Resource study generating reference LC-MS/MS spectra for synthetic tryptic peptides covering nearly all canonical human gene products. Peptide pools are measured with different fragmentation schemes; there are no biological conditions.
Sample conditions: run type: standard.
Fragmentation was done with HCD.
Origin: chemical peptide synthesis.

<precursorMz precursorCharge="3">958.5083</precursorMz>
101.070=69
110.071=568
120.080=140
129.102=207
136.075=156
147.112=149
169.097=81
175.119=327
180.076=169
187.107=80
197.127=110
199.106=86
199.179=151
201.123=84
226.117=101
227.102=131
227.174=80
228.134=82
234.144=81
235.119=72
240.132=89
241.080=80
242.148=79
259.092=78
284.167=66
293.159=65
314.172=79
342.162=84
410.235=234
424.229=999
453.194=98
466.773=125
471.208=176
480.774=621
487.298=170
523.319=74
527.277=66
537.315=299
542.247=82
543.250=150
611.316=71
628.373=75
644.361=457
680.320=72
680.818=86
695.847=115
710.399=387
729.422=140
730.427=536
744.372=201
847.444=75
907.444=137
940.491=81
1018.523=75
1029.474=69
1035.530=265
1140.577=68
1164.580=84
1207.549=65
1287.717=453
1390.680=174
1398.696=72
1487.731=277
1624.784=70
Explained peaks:
y1: 147.112
y8: 1035.530
y9: 1164.580
y11: 1390.680
y11 2+: 695.847
y12: 1487.731
y12 2+: 744.372
b7: 611.316
b8: 710.399
b9: 847.444
b9 2+: 424.229
b10 2+: 480.774
b11 2+: 537.315
b13: 1287.717
b13 2+: 644.361
y1-H2O: 129.102
y5-NH3: 680.320
y8-NH3: 1018.523
a2: 101.070
internal PA: 169.097
internal VP: 197.127
internal PE-CO: 199.106
internal LL-CO: 199.179
internal TV: 201.123
internal PQ: 226.117
internal PE: 227.102
internal LL: 227.174
internal EE-H2O: 241.080
internal QL: 242.148
internal EE: 259.092
internal VDV: 314.172
immonium H: 110.071
immonium F: 120.080
Top candidate: AGRPAGTVHLLVDVPPEEPQLSC(+57.02)FRK (confidence 0.90)
Modified residues: carbamidomethylation on C23
Elemental formula: C127H205N37O37S
Mass error: +0.4 ppm
Intensity explained: 64%
Observed mass: 2872.503 Da
Stretches of unproven order: A1-T7, V12-D13, P16-E17, P19-R25